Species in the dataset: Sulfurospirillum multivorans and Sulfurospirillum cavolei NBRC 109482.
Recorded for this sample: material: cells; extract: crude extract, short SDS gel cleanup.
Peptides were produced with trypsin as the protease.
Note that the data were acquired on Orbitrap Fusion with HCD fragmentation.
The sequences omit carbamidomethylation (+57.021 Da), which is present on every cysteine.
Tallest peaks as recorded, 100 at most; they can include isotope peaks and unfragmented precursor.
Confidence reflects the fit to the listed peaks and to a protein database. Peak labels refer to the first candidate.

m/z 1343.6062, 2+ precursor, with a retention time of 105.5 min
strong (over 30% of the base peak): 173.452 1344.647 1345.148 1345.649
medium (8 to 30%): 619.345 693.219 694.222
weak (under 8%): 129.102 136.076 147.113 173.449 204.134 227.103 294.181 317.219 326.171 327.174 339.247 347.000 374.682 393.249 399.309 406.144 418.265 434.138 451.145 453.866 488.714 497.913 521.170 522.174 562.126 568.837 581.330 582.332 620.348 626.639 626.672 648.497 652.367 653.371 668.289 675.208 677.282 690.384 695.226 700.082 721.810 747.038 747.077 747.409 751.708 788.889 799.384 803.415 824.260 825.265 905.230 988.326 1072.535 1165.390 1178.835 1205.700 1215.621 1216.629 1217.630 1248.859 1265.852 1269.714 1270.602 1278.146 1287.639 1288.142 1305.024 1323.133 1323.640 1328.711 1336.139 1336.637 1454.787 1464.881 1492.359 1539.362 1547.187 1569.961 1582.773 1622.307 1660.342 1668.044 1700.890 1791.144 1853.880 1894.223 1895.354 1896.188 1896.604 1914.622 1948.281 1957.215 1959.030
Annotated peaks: y1-H2O (129.102), imm Y (136.076), y1 (147.113), y2 (204.134), y3 (317.219), b3 (406.144), y4 (418.265), b4 (521.170), b4 M+1 (522.174), y5 (581.330), y6 (652.367), b6-H2O (675.208), b6 (693.219), b6 M+1 (694.222), b6 M+2 (695.226), b7 (824.260), y11 (1215.621), y11 M+1 (1216.629), y11 M+2 (1217.630), y12 (1328.711)
Top candidate: [Gln->pyro-Glu]-QMYDGDMYGSGAVLSEAYIAYTIGK
Conf.: high, 99%
Other possibilities: nothing close
PTMs: cyclisation to pyroglutamate on the N-terminus | Formula: C120H176N26O40S2 | Theoretical neutral mass: 2685.1979 Da | Mass error: -0.0 ppm | Share of listed intensity explained: 15% | Bonds covered: 12 of 24 | From protein: Outer membrane porin (SMUL_0627, A0AA86ALN7) | Location: 93-117 | Measured neutral mass: 2685.198 Da | Stretches of unproven order: Q1-Y3, G5-D6, Y8-V13, S15-I19